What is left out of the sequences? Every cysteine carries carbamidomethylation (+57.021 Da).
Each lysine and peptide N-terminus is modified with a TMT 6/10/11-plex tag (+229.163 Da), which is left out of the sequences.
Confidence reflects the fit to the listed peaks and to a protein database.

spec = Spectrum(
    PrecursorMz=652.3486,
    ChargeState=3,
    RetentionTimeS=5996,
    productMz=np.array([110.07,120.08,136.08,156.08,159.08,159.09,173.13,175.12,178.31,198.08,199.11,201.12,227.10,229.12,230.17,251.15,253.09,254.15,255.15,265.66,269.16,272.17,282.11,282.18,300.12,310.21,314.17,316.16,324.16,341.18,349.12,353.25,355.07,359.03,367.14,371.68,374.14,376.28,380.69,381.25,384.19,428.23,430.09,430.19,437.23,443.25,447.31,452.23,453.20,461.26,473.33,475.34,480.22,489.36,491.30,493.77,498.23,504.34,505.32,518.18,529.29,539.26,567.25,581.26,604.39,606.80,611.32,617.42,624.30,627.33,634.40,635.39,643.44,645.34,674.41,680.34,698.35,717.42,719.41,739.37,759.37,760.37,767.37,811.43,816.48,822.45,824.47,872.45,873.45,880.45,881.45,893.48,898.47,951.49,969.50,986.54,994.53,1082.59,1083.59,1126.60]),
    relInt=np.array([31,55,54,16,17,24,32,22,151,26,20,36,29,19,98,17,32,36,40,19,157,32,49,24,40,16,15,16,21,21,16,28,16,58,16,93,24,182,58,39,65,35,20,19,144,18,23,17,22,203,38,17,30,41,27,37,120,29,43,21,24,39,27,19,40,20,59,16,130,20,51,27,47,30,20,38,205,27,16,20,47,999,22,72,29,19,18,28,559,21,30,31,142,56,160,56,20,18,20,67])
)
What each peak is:
y2 +HL: 269.16
y3 +D: 384.19
y4 +N: 498.23
y5 +I: 611.32
y6 +S: 698.35
y7 +L: 811.43
y8 +S: 898.47
y9 +A: 969.50
y10 +L: 1082.59
b3 +SGS: 461.26
b5 +PS: 645.34
b6 +D: 760.37
b7 +L: 873.45
b8 +L: 986.54
y2-H2O: 251.15
y4-H2O: 480.22
y6-H2O: 680.34
y8-H2O: 880.45
y9-H2O: 951.49
b3-H2O: 443.25
b5-H2O: 627.33
b10-H2O: 1126.60
internal AS: 159.08
internal SL-CO: 173.13
internal SL: 201.12
internal DL: 229.12
internal DH: 253.09
internal PSD-H2O: 282.11
internal PSD: 300.12
internal NDH: 367.14
internal SIND: 430.19
immonium H: 110.07
whole tag: 230.17
y10 isotope: 1083.59
Leading candidate: SGSPSDLLASLSINDHL (confidence 99%)
Modified residues: only the fixed ones; Formula: C81[13C]4H140N21[15N]O30; Monoisotopic mass: 1954.0210 Da; Error: +1.5 ppm; Cleavages seen: 12 of 16; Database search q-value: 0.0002; Measured neutral mass: 1954.024 Da; Order taken from the database: S1-S3, P4-S5, H16-L17

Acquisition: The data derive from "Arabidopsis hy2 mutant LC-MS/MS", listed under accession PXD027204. This one is from Arabidopsis thaliana. Sample details: strain: Col-4; material: seedlings; genotype: wild type; medium: half-strength Murashige and Skoog, 1% sucrose, agar; fraction: 5. The digestion used trypsin. Spectra were acquired by HCD fragmentation; the instrument was Orbitrap Fusion Lumos.